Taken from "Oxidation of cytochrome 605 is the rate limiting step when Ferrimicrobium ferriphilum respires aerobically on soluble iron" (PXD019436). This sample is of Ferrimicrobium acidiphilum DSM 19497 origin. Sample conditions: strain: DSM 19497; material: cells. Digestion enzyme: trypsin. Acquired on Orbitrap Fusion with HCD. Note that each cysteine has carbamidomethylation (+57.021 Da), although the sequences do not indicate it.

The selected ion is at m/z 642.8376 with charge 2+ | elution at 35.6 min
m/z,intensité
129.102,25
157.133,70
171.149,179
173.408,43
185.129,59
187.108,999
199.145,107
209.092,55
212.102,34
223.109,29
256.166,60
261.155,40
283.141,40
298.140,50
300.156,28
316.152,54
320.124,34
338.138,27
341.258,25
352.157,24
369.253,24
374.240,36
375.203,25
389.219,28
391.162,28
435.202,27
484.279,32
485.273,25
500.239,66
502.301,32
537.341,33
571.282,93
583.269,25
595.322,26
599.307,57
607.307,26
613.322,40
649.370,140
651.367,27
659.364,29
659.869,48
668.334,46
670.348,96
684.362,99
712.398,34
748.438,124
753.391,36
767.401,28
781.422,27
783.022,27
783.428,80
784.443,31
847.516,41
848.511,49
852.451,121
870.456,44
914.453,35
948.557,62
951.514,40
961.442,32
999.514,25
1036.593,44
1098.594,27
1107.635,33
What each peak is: 187.108 -> y2 +PA; 316.152 -> y3 +E; 185.129 -> b2 +AI; 256.166 -> b3 +A; 369.253 -> b4 +I; 484.279 -> b5 +D; 613.322 -> b6 +E; 684.362 -> b7 +A; 783.428 -> b8 +V; 870.456 -> b9 +S; 298.140 -> y3-H2O; 852.451 -> b9-H2O; 951.514 -> b10-H2O; 157.133 -> a2; 341.258 -> a4; 300.156 -> internal AID
Candidate sequences:
1) AIAIDEAVSVEPA - 99%
PTMs: none | Precursor error: -0.2 ppm | Share of listed intensity explained: 45% | Backbone bonds with an ion: 10 of 12 | Source protein: Trigger factor (tig, A0A0D8FY46) | Organism: Ferrimicrobium acidiphilum | Precursor neutral mass: 1283.661 Da